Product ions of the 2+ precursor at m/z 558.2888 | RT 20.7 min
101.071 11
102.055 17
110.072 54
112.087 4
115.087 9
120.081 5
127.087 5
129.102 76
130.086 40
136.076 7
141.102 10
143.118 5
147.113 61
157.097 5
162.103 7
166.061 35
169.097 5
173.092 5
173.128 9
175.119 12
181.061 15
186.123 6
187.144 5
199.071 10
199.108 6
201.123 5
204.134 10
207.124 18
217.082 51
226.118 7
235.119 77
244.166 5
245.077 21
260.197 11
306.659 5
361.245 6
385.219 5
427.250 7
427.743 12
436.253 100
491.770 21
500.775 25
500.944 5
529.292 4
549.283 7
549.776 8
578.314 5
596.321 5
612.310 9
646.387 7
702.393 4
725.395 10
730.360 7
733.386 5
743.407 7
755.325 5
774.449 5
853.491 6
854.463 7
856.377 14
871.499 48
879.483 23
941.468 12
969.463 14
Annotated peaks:
| m/z | ion |
|---|---|
| 147.11 | y1 |
| 260.20 | y2 |
| 361.25 | y3 |
| 646.39 | y5 |
| 774.45 | y6 |
| 871.50 | y7 |
| 436.25 | y7 2+ |
| 500.78 | y8 2+ |
| 245.08 | b2 |
| 755.33 | b6 |
| 856.38 | b7 |
| 969.46 | b8 |
| 129.10 | y1-H2O |
| 130.09 | y1-NH3 |
| 853.49 | y7-H2O |
| 427.25 | y7-H2O 2+ |
| 427.74 | y7-NH3 2+ |
| 491.77 | y8-H2O 2+ |
| 217.08 | a2 |
| 941.47 | a8 |
| 549.28 | prec-H2O 2+ |
| 549.78 | prec-NH3 2+ |
| 226.12 | internal PQ |
| 612.31 | internal PQRET |
| 725.40 | internal PQRETL |
| 101.07 | imm. Q |
| 102.06 | imm. E |
| 112.09 | imm. R-NH3 |
Peptide call: DEPQRETLK [near certain, 99%]
Molecular formula: C46H78N14O18; Error: +1.1 ppm; Share of listed intensity explained: 60%; Observed mass: 1114.563 Da; Order taken from the database: R5-E6

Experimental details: Species in the dataset: Homo sapiens and Mus musculus. Recorded for this sample: strain: 4T1 (breast cancer cell line); material: exosomes from cell culture supernatant; extract: sequential ultracentrifugation, tryptic digest. The enzyme used for digestion was trypsin. Tandem mass spectra were obtained by HCD.